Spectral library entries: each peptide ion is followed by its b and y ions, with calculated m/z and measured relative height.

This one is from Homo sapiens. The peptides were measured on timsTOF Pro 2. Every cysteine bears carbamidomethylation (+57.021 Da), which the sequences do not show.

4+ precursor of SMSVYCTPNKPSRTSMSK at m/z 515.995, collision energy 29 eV
306.112 43 b3
568.298 44 y10^2
616.824 84 y11^2
667.348 99 y12^2
747.364 100 y13^2
754.853 69 b13^2
828.895 42 y14^2
893.451 77 y8
1135.589 40 y10
1232.642 36 y11

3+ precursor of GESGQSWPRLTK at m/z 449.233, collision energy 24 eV
248.160 62 y2
444.259 72 y7^2
508.288 53 y8^2
536.799 57 y9^2
580.315 87 y10^2
614.398 100 y5
800.478 36 y6
887.510 52 y7

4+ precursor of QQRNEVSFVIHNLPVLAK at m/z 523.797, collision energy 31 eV
218.150 36 y2
331.234 46 y3
378.193 45 b6^2
446.274 37 y8^2
502.816 56 y9^2
527.268 29 b4
527.355 25 y5
552.350 48 y10^2
640.439 62 y6
656.311 56 b5
669.401 64 y12^2
669.849 43 b11^2
726.871 51 b12^2
754.482 39 y7
783.413 47 b13^2
842.411 33 b7
881.473 78 b15^2
891.541 100 y8
918.528 29 y16^2
989.480 10 b8
1004.625 25 y9
1103.693 41 y10

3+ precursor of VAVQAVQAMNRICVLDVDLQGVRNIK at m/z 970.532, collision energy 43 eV
270.181 25 b3
398.240 39 b4
464.290 58 y8^2
469.277 93 b5
568.345 100 b6
571.338 57 y10^2
628.852 67 y11^2
685.394 67 y12^2
686.431 57 y6
696.404 87 b7
734.928 75 y13^2
770.908 46 b14^2
814.489 58 y7
898.482 24 b9
927.573 48 y8
992.011 70 b18^2
1012.524 36 b10
1042.600 46 y9
1072.077 62 y18^2
1107.596 76 y19^2
1112.583 35 b20^2
1141.669 58 y10
1171.625 35 y20^2
1190.627 53 b22^2
1221.159 81 y21^2
1256.678 53 y22^2
1256.696 55 y11
1281.710 37 b12
1320.707 43 y23^2
1369.780 9 y12
1382.241 60 b25^2
1540.809 61 b14
1628.879 24 y14

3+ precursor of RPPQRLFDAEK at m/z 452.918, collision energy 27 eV
240.140 44 b4^2
276.155 49 y2
318.190 53 b5^2
347.193 39 y3
448.267 60 b7^2
479.272 51 b4
505.780 63 b8^2
541.299 71 b9^2
600.822 49 y10^2
605.820 100 b10^2
609.288 26 y5
722.372 38 y6
878.473 51 y7
1200.637 14 y10

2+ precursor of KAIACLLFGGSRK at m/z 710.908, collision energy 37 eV
303.214 85 y2
313.223 65 b3
384.261 61 b4
447.267 58 y4
504.289 65 y5
544.291 56 b5
651.357 92 y6
657.375 65 b6
764.441 100 y7
770.459 48 b7
877.525 6 y8
917.528 13 b8
974.549 50 b9
1037.556 47 y9
1108.593 64 y10
1221.677 13 y11
1274.704 45 b12
1292.714 45 y12

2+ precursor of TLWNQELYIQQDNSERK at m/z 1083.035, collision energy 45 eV
633.331 87 y5
643.320 100 b5
748.358 23 y6
772.362 72 b6
876.417 57 y7
885.446 41 b7
1004.476 50 y8
1161.594 20 b9

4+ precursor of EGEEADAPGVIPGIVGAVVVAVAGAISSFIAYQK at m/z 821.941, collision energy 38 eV
509.272 50 y4
516.194 58 b5
622.356 42 y5
631.221 44 b6
702.258 46 b7
769.424 40 y6
856.332 47 b9
856.456 52 y7
943.488 34 y8
955.400 76 b10
1056.572 34 y9
1068.484 29 b11
1109.136 34 y23^2
1184.631 100 y11
1222.559 30 b13
1255.668 31 y12
1354.737 26 y13
1623.911 47 y16

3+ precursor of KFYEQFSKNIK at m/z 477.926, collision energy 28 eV
260.197 60 y2
374.240 100 y3
502.335 48 y4
568.277 42 b4
589.367 32 y5
652.338 34 y10^2
736.435 49 y6
864.494 7 y7
930.436 43 b7
993.536 47 y8
1156.600 23 y9